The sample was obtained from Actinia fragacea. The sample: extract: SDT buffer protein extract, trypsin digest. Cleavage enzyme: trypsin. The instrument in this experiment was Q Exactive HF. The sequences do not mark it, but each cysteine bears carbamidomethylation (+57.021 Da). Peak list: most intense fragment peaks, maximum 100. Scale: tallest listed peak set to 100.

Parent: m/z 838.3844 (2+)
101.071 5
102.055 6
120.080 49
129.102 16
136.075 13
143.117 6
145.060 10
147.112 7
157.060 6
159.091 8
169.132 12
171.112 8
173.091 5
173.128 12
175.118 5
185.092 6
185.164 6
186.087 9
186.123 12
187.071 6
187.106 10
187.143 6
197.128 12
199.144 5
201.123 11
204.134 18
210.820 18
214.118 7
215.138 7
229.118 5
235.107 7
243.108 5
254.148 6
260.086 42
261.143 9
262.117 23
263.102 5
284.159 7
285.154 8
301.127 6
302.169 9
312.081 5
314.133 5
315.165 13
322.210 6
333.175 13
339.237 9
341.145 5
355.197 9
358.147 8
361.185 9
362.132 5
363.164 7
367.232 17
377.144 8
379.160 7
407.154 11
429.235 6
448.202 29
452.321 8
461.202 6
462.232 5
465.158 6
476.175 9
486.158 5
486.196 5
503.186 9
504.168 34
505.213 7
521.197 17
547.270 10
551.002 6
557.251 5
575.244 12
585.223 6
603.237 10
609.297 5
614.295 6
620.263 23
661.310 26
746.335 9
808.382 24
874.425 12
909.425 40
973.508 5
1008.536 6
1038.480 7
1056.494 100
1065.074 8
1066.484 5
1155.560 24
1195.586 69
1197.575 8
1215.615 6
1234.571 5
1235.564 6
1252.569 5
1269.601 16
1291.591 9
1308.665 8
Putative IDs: {"SGDFNVFTFNVDEGK": "99%"}
Elemental formula: C75H106N18O26 | Calculated mass: 1674.7526 Da | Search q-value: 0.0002 | Source protein: Uncharacterized protein LOC116300941 (LOC116300941, A0A6P8IGE3) | Neutral mass: 1674.754 Da
Ions assigned: immonium E 102.055, immonium F 120.080, y1-H2O 129.102, b2 145.060, y1 147.112, y2-H2O 186.123, internal EG 187.071, y2-NH3 187.106, y2 204.134, internal NV 214.118, internal DF-CO 235.107, b3 260.086, internal FN 262.117, internal DF 263.102, y3-H2O 315.165, y3 333.175, internal FNV 361.185, internal TFN 363.164, internal DFN 377.144, a4 379.160, b4 407.154, y4 448.202, internal NVFT 462.232, b5-H2O 503.186, b5-NH3 504.168, b5 521.197, y5 547.270, b6-NH3 603.237, b6 620.263, y6 661.310, y7 808.382, y8 909.425, y9-H2O 1038.480, y9 1056.494, y10 1155.560, y11-NH3 1252.569, y11 1269.601